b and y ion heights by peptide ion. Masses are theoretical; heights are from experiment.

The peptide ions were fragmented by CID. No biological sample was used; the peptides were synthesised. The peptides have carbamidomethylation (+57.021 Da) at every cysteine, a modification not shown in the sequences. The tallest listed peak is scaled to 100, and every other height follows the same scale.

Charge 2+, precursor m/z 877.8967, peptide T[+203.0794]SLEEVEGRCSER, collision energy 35
1580.674 [68] "b12"
1451.632 [6] "b11"
1364.600 [13] "b10"
1363.627 [1] "y11"
1250.543 [3] "y10"
1204.569 [14] "b9"
1121.500 [8] "y9"
992.458 [27] "y8"
893.389 [2] "y7"
790.841 [16] "b12(2+)"
764.347 [100] "y6"
763.336 [6] "b5"
726.320 [2] "b11(2+)"
725.833 [15] "y12(2+)"
707.325 [12] "y5"
682.804 [40] "b10(2+)"
634.293 [3] "b4"
625.775 [7] "y10(2+)"
602.788 [6] "b9(2+)"
561.254 [86] "y9(2+)"
551.224 [45] "y4"
447.198 [2] "y7(2+)"
392.166 [10] "b2"
382.677 [13] "y6(2+)"
304.162 [4] "y2"

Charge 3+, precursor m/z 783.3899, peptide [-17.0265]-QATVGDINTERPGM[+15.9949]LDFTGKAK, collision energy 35
1180.603 [4] "y11"
1168.559 [3] "b11"
1101.528 [1] "b21(2+)"
1033.023 [4] "y19(2+)"
983.489 [100] "y18(2+)"
954.978 [18] "y17(2+)"
922.928 [2] "b17(2+)"
897.464 [31] "y16(2+)"
883.416 [2] "b9"
879.493 [2] "y8"
840.922 [47] "y15(2+)"
766.409 [2] "y7"
733.377 [9] "y13(2+)"
668.856 [14] "y12(2+)"
668.325 [4] "b7"
651.382 [5] "y6"
590.805 [7] "y11(2+)"
555.241 [10] "b6"
504.314 [1] "y5"
440.214 [2] "b5"
383.708 [1] "y7(2+)"
383.193 [7] "b4"
284.124 [2] "b3"

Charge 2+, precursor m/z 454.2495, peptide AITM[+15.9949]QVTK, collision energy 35
761.386 [11] "b7"
723.371 [100] "y6"
660.339 [9] "b6"
622.323 [8] "y5"
561.270 [5] "b5"
475.287 [5] "y4"
433.212 [9] "b4"
418.731 [10] "y7(2+)"
362.189 [57] "y6(2+)"
347.229 [3] "y3"
286.176 [10] "b3"
248.160 [10] "y2"
185.128 [23] "b2"
147.113 [5] "y1"

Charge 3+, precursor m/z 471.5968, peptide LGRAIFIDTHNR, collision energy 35
987.562 [3] "b9"
886.515 [39] "b8"
771.488 [15] "b7"
755.379 [13] "y6"
658.404 [64] "b6"
650.349 [5] "y11(2+)"
642.295 [100] "y5"
619.836 [7] "b11(2+)"
562.814 [3] "b10(2+)"
543.788 [3] "y9(2+)"
527.268 [48] "y4"
511.335 [18] "b5"
494.285 [5] "b9(2+)"
451.728 [15] "y7(2+)"
443.761 [21] "b8(2+)"
426.221 [39] "y3"
398.251 [5] "b4"
386.247 [11] "b7(2+)"
378.193 [13] "y6(2+)"
329.705 [10] "b6(2+)"
321.651 [21] "y5(2+)"
289.162 [28] "y2"
264.138 [71] "y4(2+)"
256.171 [2] "b5(2+)"
213.614 [21] "y3(2+)"
199.629 [3] "b4(2+)"
175.119 [3] "y1"

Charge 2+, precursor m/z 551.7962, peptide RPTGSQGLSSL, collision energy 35
971.490 [12] "b10"
884.458 [54] "b9"
849.431 [9] "y9"
797.426 [100] "b8"
748.384 [6] "y8"
691.362 [2] "y7"
684.342 [14] "b7"
627.321 [28] "b6"
604.330 [4] "y6"
499.262 [6] "b5"
486.249 [65] "b10(2+)"
476.271 [12] "y5"
442.733 [34] "b9(2+)"
419.250 [3] "y4"
412.230 [8] "b4"
399.217 [35] "b8(2+)"
355.209 [6] "b3"
342.675 [4] "b7(2+)"
306.166 [22] "y3"
254.161 [13] "b2"
219.134 [25] "y2"